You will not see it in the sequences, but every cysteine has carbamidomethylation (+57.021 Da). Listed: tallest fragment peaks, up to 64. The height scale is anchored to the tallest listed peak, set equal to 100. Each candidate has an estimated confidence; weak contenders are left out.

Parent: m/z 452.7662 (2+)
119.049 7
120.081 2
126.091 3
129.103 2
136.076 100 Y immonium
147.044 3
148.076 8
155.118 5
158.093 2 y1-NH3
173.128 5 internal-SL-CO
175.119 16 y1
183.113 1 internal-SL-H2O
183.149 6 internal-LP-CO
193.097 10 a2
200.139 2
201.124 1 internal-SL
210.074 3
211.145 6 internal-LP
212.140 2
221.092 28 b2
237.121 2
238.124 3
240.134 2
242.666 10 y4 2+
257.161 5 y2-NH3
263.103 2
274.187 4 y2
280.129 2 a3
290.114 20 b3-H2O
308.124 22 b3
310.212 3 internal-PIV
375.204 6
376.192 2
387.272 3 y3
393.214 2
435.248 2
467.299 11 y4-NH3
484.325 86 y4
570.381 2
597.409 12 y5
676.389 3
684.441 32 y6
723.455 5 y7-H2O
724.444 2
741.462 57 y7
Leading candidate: YGSLPIVR
Chance of being right: 0.99
Mods: none | Precursor error: +0.0 ppm | Protein: Glycogen synthase (glgA, Q18A79) | Location: 394-401

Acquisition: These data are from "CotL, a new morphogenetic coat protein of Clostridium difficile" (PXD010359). Species: Clostridioides difficile 630. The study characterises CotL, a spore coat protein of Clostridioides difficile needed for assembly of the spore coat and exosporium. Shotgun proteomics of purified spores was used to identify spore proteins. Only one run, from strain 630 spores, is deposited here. Conditions of this sample: strain: 630; material: spores; extract: total spore proteins, urea 8 M. The sample was digested using trypsin. Which instrument and fragmentation? Q Exactive HF and HCD.